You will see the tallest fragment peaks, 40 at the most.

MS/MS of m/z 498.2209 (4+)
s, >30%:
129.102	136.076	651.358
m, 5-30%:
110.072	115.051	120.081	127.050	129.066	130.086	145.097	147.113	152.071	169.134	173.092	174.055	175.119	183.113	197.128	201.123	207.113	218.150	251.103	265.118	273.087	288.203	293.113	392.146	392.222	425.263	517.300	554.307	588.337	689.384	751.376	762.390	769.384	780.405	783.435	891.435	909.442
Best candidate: M(+15.99)KPSGGGGDDYEEPEHLR - 90%
Calculated monoisotopic mass: 1988.8534 Da; Error: +0.5 ppm; Backbone bonds with an ion: 7 of 17; Precursor neutral mass: 1988.854 Da
Annotated peaks: 110.072 is imm. H, 115.051 is internal-GG, 136.076 is imm. Y, 175.119 is y1, 265.118 is internal-YE-CO, 288.203 is y2, 293.113 is internal-YE, 425.263 is y3, 554.307 is y4, 651.358 is y5, 762.390 is y6-H2O, 780.405 is y6, 891.435 is y7-H2O, 909.442 is y7

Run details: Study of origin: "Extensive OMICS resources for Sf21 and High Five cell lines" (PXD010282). Species in the dataset: Spodoptera frugiperda and Trichoplusia ni. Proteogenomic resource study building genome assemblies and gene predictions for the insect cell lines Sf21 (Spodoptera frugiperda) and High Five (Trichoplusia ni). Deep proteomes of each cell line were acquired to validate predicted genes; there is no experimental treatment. Recorded for this sample: strain: Sf21; material: cells; extract: tryptic peptides, high pH reversed-phase prefractionated; method: MaxQuant Andromeda peak list, HCD FTMS. Proteins were digested with trypsin. Charge deconvolution was applied to those fragments whose charge was readable.